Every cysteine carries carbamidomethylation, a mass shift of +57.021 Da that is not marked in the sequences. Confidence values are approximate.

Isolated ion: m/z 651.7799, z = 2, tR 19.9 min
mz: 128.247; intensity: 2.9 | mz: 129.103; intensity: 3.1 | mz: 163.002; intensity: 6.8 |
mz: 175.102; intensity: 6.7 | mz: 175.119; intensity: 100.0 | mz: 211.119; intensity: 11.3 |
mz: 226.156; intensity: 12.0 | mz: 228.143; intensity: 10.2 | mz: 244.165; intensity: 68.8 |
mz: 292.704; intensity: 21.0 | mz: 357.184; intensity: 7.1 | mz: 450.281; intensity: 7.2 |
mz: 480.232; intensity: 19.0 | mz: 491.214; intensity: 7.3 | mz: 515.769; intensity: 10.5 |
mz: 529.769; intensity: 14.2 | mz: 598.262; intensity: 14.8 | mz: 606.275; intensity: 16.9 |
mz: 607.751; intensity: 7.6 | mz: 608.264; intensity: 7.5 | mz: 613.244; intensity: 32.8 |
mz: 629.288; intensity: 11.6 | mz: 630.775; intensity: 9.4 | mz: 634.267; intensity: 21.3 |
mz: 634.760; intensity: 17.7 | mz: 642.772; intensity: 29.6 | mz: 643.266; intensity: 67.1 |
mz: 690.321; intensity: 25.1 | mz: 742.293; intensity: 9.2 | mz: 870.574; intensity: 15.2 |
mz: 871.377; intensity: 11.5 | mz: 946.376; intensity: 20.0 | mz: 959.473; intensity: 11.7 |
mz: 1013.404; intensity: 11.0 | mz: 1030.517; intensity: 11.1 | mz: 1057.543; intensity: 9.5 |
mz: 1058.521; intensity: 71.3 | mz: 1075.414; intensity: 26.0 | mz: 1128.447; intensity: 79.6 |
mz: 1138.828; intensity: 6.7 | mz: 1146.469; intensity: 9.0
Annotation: 175.119 [y1] | 613.244 [y4] | 742.293 [y5] | 946.376 [y7] | 1075.414 [y8] | 228.143 [b2] | 357.184 [b3] | 690.321 [b6] | 1013.404 [b8] | 1128.447 [b9] | 607.751 [y9-NH3++] | 211.119 [b2-NH3] | 642.772 [precursor-H2O++] | 643.266 [precursor-NH3++]
Interpretation: AREGFECYDR - high, 99%
PTMs: only the fixed ones
Mass error: -0.5 ppm
Bond coverage: 6 of 9
Neutral mass: 1301.545 Da

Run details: Sample conditions: run type: standard. Fragmentation technique: HCD. The sample consists of synthetic peptides.